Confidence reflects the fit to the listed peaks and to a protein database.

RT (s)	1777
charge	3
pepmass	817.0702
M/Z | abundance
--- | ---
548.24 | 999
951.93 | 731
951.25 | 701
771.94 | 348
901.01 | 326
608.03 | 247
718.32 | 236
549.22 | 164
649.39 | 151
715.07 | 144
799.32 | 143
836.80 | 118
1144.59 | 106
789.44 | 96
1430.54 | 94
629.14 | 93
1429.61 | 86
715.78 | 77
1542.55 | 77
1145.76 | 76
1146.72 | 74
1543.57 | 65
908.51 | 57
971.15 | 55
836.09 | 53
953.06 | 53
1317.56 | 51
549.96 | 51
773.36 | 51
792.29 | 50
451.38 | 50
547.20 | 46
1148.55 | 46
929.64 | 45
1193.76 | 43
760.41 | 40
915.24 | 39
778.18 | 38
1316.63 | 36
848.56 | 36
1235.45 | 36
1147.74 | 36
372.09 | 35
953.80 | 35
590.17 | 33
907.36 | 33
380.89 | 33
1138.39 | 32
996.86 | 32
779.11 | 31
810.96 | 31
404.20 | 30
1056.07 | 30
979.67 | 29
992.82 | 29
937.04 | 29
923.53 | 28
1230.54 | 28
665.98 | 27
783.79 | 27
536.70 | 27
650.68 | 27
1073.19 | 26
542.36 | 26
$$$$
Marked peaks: 451.38 is y1, 649.39 is y3, 907.36 is y5, 1316.63 is b8, 1429.61 is b9, 715.07 is b9²⁺, 1542.55 is b10, 771.94 is b10²⁺, 901.01 is b12²⁺, 548.24 is y2 or b2, 836.80 is y11²⁺ or b11²⁺, 951.25 is b13²⁺ or y13²⁺, 1430.54 is b9 13C, 1543.57 is b10 13C
Shortlist:
* [+304.2054]-QDDDMYEDIIEETPK[+304.2054], confident
Modified residues: an iTRAQ 8-plex tag on the N-terminus and an iTRAQ 8-plex tag on K15
Elemental formula: C91[13C]14H165N23[15N]2O39S
Monoisotopic mass: 2448.1828 Da
Matched intensity: 48%
Backbone bonds with an ion: 5 of 14
Source protein: Protein NBA1 (NBA1, Q08229)
Species: Saccharomyces cerevisiae
Observed mass: 2448.189 Da
Residues the ladder does not order: Q1-D8, T13-P14

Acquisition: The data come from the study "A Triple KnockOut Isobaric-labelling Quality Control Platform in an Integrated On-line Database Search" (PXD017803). Taxonomy: Saccharomyces cerevisiae. Enzyme used for proteolysis: trypsin. These are CID spectra. Fragments were measured at unit resolution, so match them within 0.5 m/z.